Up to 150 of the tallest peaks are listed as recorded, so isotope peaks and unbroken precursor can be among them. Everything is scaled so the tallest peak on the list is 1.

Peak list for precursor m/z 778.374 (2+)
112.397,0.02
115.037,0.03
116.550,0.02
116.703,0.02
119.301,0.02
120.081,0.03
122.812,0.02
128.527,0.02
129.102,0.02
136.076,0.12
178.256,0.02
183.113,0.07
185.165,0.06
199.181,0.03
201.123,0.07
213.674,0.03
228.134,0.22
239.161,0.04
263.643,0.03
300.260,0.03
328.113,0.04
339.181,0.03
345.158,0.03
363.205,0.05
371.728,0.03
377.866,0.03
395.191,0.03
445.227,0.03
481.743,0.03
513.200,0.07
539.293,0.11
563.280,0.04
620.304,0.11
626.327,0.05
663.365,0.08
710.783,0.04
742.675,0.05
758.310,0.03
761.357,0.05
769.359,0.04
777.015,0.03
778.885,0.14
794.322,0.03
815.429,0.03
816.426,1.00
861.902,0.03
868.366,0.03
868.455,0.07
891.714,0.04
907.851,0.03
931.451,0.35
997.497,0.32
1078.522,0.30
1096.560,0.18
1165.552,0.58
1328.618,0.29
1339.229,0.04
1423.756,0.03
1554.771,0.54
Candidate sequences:
1) GAVYSFDPVGSYQR[Label:13C(6)15N(4)] 99%
Formula: C64[13C]6H100N14[15N]4O22 | Calculated mass: 1554.7342 Da | Matched intensity: 53% | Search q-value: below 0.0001 | Protein: Proteasome subunit beta type-1 (PSMB1, P20618) | Species: Homo sapiens
Explained peaks:
y4	563.28
y5	620.30
y7	816.43
y8	931.45
y9	1078.52
y10	1165.55
y11	1328.62
b3	228.13
int. YSFD	513.20
imm F	120.08
imm Y	136.08

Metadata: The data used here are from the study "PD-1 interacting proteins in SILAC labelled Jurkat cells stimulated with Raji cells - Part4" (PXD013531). Organism: Homo sapiens. Jurkat-PD-1-OST cells mixed with SILAC heavy (Lys8/Arg10) Raji cells plus SEE, lysed in n-dodecyl-β-maltoside, Strep-Tactin affinity purification, trypsin digestion; Orbitrap Fusion Lumos HCD data-dependent acquisition. Sample conditions: strain: Jurkat T cells with heavy-labelled Raji B cells; material: PD-1-OST affinity-purified complexes from cell lysate; extract: Strep-Tactin affinity purification. The protease used was trypsin. Source instrument: Orbitrap Fusion Lumos. Note that fragments of known charge are reported as if singly charged.